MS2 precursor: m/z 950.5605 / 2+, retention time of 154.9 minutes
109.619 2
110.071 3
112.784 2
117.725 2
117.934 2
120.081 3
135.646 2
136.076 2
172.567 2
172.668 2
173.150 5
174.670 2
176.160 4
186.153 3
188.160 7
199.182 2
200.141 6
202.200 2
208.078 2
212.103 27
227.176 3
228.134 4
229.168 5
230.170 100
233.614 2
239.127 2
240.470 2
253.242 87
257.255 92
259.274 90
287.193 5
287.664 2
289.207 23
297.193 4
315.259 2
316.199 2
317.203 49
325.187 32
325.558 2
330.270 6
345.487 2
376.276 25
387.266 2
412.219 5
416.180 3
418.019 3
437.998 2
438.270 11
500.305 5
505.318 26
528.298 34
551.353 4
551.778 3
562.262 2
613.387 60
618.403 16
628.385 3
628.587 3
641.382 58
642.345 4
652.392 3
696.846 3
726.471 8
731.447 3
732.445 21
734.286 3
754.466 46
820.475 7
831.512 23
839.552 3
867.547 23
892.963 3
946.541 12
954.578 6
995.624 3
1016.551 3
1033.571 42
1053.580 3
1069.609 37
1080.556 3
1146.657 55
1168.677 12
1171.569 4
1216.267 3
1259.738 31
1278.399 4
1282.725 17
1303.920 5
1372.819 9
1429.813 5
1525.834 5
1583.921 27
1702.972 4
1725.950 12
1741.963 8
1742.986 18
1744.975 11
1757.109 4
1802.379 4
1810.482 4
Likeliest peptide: (tmt)-SPNIILSDVNIEK(tmt)
Confidence: very strong
Mods: a TMT 6/10/11-plex tag on the N-terminus and a TMT 6/10/11-plex tag on K13; Elemental formula: C79[13C]8H148N18[15N]2O26; Explained intensity: 63%; Cleavages seen: 11 of 12; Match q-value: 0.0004; Protein: aldehyde dehydrogenase (NAD(+)) (MGAL_10B044664, A0A8B6CHV9); Residues: 143-155; Species: Mytilus galloprovincialis; Precursor neutral mass: 1899.106 Da; Residues the ladder does not order: P2-N3
Assignments: 199.182 II-CO internal, 200.141 NI-CO internal, 212.103 PN internal, 227.176 II internal, 228.134 NI internal, 230.170 cleaved tag, 289.207 a1+, 317.203 b1+, 325.187 PNI internal, 376.276 y1+, 416.180 SDVN internal, 438.270 PNII internal, 500.305 a3+, 505.318 y2+, 528.298 b3+, 551.353 PNIIL internal, 613.387 a4+, 618.403 y3+, 641.382 b4+, 726.471 a5+, 732.445 y4+, 754.466 b5+, 831.512 y5+, 839.552 a6+, 867.547 b6+, 946.541 y6+, 954.578 b7+, 1016.551 y7-NH3+, 1033.571 y7+, 1069.609 b8+, 1146.657 y8+, 1168.677 b9+, 1259.738 y9+, 1282.725 b10+, 1372.819 y10+, 1583.921 y12+

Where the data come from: The sample was taken from Mytilus galloprovincialis. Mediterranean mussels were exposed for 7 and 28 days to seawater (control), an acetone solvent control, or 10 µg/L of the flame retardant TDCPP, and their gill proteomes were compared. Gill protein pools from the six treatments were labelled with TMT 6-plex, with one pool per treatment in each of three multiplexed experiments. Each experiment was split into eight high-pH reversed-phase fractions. Recorded for this sample: run type: fraction series; material: gills; mixed conditions: control, solvent control (acetone) and TDCPP 10 µg/L at 7 and 28 days; extract: high pH reversed-phase peptide fraction; fraction: fraction 5. Protein cleavage by trypsin. The instrument used was LTQ Orbitrap Elite.